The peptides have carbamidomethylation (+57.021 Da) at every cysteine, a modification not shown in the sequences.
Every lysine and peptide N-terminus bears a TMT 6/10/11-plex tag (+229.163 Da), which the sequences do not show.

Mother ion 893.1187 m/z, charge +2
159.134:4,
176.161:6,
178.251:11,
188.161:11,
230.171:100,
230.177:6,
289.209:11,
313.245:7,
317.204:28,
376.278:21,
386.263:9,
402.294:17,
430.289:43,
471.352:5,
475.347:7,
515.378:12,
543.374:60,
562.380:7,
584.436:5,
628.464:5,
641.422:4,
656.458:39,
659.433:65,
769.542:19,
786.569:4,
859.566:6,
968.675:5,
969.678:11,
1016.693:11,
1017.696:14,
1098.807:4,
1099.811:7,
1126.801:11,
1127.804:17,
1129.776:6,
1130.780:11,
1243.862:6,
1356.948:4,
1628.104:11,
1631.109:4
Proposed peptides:
1. SLLILKPSVK (prob. 99%)
Elemental formula: C76[13C]12H156N15[15N]3O19 | Calculated monoisotopic mass: 1784.2108 Da | Error: +6.8 ppm | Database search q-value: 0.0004 | Species: Desulfitobacterium hafniense | Neutral mass: 1784.223 Da | Order taken from the database: none
Ion assignments:
159.134:4 <none>,
176.161:6 <none>,
178.251:11 <none>,
188.161:11 <none>,
230.171:100 <tag ion>,
230.177:6 <none>,
289.209:11 <a1>,
313.245:7 <none>,
317.204:28 <b1>,
376.278:21 <y1>,
386.263:9 <none>,
402.294:17 <a2>,
430.289:43 <b2>,
471.352:5 <int LK>,
475.347:7 <y2>,
515.378:12 <a3>,
543.374:60 <b3>,
562.380:7 <y3>,
584.436:5 <int ILK>,
628.464:5 <a4>,
641.422:4 <y4-H2O>,
656.458:39 <b4>,
659.433:65 <y4>,
769.542:19 <b5>,
786.569:4 <none>,
859.566:6 <none>,
968.675:5 <none>,
969.678:11 <none>,
1016.693:11 <y5>,
1017.696:14 <y5 13C>,
1098.807:4 <a6>,
1099.811:7 <none>,
1126.801:11 <b6>,
1127.804:17 <none>,
1129.776:6 <y6>,
1130.780:11 <none>,
1243.862:6 <none>,
1356.948:4 <none>,
1628.104:11 <none>,
1631.109:4 <none>

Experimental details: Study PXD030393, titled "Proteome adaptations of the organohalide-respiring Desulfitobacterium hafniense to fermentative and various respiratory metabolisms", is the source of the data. The sample under study is from Desulfitobacterium hafniense DCB-2. Recorded for this sample: strain: DCB-2; material: cells; extract: OFF-Gel peptide fraction; fraction: 12. The peptides come from proteins digested with trypsin. Setup: Orbitrap Fusion Lumos, HCD.